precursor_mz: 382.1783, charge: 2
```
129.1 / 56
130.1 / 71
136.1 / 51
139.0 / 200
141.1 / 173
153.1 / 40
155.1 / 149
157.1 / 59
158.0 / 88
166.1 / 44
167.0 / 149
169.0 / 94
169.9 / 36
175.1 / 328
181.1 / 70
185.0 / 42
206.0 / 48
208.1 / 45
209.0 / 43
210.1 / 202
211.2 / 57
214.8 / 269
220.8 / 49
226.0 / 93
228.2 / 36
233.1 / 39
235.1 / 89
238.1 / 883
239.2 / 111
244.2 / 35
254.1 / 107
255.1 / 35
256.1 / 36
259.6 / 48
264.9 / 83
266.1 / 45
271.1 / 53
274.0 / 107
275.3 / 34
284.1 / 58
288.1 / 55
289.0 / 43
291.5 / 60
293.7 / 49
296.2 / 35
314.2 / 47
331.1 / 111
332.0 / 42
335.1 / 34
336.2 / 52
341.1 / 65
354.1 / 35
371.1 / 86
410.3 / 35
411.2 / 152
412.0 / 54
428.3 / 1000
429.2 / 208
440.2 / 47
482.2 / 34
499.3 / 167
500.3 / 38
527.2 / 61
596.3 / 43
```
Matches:
#1 S(ph)PAPGVR 99%
Precursor mass error: -0.7 ppm
Matched intensity: 57%
Backbone bonds with an ion: 6 of 6
Order not fixed by the main ion series: none
Fragment assignments:
| m/z | ion |
|---|---|
| 157.1 | y1-H2O |
| 158.0 | y1-NH3 |
| 167.0 | b2-H3PO4 |
| 175.1 | y1 |
| 214.8 | y4++ |
| 238.1 | b3-H3PO4 |
| 256.1 | y2-H2O |
| 264.9 | b2 |
| 274.0 | y2 |
| 314.2 | y3-NH3 |
| 331.1 | y3 |
| 335.1 | b4-H3PO4 |
| 411.2 | y4-NH3 |
| 412.0 | y4-NH3 iso1 |
| 428.3 | y4 |
| 429.2 | y4 iso1 |
| 482.2 | y5-NH3 |
| 499.3 | y5 |
| 500.3 | y5 iso1 |
| 596.3 | y6 |

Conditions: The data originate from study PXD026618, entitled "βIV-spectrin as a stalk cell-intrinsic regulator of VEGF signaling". Derived from Mus musculus. Sample conditions: material: endothelial cells; extract: phosphopeptide enrichment, TiO2. For these measurements the instrument was Orbitrap Fusion Lumos. Fragments were measured at unit resolution, so match them within 0.5 m/z.